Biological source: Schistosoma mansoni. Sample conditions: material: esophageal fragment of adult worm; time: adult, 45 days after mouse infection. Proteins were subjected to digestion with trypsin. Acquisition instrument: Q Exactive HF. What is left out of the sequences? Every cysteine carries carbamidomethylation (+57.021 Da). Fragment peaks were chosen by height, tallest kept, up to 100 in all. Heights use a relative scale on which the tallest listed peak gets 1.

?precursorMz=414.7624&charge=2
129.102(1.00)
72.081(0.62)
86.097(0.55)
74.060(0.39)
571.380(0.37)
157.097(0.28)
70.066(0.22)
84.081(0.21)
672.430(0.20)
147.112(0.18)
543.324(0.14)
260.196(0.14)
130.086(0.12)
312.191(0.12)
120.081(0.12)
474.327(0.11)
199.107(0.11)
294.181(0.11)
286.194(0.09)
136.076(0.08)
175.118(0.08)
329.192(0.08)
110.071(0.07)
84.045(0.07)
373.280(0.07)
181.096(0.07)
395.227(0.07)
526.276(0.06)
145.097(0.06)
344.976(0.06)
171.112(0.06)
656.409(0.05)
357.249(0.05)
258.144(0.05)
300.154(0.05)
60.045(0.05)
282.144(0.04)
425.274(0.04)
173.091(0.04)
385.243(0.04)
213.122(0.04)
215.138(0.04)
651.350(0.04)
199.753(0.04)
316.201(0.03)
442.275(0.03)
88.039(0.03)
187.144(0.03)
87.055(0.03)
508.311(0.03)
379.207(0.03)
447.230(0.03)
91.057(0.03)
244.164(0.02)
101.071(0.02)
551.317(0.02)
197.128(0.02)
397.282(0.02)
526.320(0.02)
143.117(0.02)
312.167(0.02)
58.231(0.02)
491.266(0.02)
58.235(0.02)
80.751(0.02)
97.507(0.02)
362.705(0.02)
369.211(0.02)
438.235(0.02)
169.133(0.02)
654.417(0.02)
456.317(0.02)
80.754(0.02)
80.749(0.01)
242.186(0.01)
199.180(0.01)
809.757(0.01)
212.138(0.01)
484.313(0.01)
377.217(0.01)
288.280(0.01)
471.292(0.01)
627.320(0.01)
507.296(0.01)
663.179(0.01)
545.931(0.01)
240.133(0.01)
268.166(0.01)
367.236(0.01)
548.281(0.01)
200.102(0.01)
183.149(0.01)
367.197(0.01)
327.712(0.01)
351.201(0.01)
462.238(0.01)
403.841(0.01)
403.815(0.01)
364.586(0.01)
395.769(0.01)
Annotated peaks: 147.112 [y1] | 260.196 [y2] | 373.280 [y3] | 474.327 [y4] | 571.380 [y5] | 286.194 [y5^2] | 672.430 [y6] | 157.097 [b2] | 258.144 [b3] | 130.086 [y1-17] | 242.186 [y2-18] | 456.317 [y4-18] | 654.417 [y6-18] | 327.712 [y6-18^2] | 240.133 [b3-18] | 438.235 [b5-18] | 551.317 [b6-18] | 129.102 [a2] | 171.112 [internal-TP-28] | 181.096 [internal-TP-18] | 187.144 [internal-TI-28] | 197.128 [internal-TI-18] | 199.107 [internal-TP] | 215.138 [internal-TI] | 282.144 [internal-TPT-18] | 294.181 [internal-PTI-18] | 300.154 [internal-TPT] | 312.191 [internal-PTI] | 425.274 [internal-PTIL] | 70.066 [P immonium] | 72.081 [V immonium] | 74.060 [T immonium] | 84.081 [K-17 immonium] | 86.097 [L/I immonium]
Sequences that fit:
  GVTPTILK (prob. 0.99)
Formula: C38H69N9O11
Calculated monoisotopic mass: 827.5117 Da
Precursor error: -1.7 ppm
Matched intensity: 72%
Backbone bonds with an ion: 6 of 7
Observed mass: 827.510 Da
Probably mixed in: TAITIPGR, 2+, precursor 414.75. Ions: 173.091 [b2] | 175.118 [y1] | 329.192 [y3] | 442.275 [y4] | 543.324 [y5] | 656.409 [y6]